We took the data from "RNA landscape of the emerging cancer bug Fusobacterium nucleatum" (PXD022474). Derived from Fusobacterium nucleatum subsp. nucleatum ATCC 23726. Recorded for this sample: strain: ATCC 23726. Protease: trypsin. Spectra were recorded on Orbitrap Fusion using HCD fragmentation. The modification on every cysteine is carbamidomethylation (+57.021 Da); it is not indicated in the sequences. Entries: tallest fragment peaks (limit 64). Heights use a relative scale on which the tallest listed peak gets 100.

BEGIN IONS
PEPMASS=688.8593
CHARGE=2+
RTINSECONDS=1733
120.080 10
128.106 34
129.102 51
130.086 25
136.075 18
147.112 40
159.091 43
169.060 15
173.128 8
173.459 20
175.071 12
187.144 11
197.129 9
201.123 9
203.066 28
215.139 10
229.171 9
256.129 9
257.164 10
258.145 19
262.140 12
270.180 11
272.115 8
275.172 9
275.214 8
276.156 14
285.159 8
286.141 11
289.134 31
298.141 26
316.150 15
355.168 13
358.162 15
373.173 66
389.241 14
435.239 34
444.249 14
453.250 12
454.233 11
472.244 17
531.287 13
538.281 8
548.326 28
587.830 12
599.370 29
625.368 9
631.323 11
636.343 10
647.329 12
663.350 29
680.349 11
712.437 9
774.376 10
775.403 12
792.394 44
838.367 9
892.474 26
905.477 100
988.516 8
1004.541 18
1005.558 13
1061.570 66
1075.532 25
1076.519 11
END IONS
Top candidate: DSLGVLEDICKK
Conf.: confident, 99%
Alternatives: none
PTMs: only the fixed ones
Molecular formula: C58H101N15O21S
Calculated mass: 1375.7017 Da
Intensity explained: 61%
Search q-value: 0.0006
Protein: Nicotinate-nucleotide--dimethylbenzimidazole phosphoribosyltransferase (cobT, Q8RF14)
Position in protein: 37-48
Organism: Fusobacterium nucleatum
Measured neutral mass: 1375.704 Da
Peak labels:
905.477  y7+
1061.570  y9+
373.173  b4+
129.102  y1-H2O+
792.394  y6+
147.112  y1+
435.239  y3+
289.134  CK internal
663.350  y5+
548.326  y4+
203.066  b2+
298.141  b3-H2O+
130.086  y1-NH3+
258.145  SLG internal
1004.541  y8+
472.244  b5+
358.162  LED internal
316.150  b3+
444.249  a5+
531.287  y9++
175.071  a2+
453.250  y7++
587.830  y10++
680.349  prec-NH3++
454.233  b5-H2O+
270.180  LGV internal
774.376  y6-H2O+
201.123  SL internal
173.128  SL-CO internal